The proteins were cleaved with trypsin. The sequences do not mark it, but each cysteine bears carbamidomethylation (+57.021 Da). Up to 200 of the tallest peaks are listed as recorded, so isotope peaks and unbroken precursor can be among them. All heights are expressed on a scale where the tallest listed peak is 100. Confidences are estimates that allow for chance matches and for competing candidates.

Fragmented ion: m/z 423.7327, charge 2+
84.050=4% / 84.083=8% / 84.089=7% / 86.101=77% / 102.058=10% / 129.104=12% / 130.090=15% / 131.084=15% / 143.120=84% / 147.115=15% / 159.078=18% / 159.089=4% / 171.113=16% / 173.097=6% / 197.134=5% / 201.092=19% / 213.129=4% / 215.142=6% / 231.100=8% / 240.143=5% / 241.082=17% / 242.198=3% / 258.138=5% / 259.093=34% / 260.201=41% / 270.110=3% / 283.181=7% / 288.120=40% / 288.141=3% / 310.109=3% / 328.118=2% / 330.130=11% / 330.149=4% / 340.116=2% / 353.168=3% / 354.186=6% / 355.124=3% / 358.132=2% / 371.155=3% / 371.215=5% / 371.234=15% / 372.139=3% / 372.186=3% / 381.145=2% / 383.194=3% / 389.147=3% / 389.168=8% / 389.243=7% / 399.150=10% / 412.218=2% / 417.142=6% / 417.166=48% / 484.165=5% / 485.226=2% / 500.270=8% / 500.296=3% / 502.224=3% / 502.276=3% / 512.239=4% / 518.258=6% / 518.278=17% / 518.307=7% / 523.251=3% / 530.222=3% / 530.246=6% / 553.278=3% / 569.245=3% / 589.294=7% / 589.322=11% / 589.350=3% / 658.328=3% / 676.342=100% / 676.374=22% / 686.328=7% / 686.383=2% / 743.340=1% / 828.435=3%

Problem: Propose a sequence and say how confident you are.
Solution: GLSAEEIK
Conf.: confident
Not ruled out: nothing close

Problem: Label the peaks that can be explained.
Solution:
ion	m/z
y1-18	129.104
a2	143.120
y1	147.115
b2	171.113
y2	260.201
int(SAE-18)	270.110
int(SAE)	288.120
int(AEE)	330.130
y3-18	371.234
y3	389.243
int(SAEE)	417.166
y4-18	500.270
y4	518.278
b6-18	569.245
y5	589.322
y6-18	658.328
y6	676.342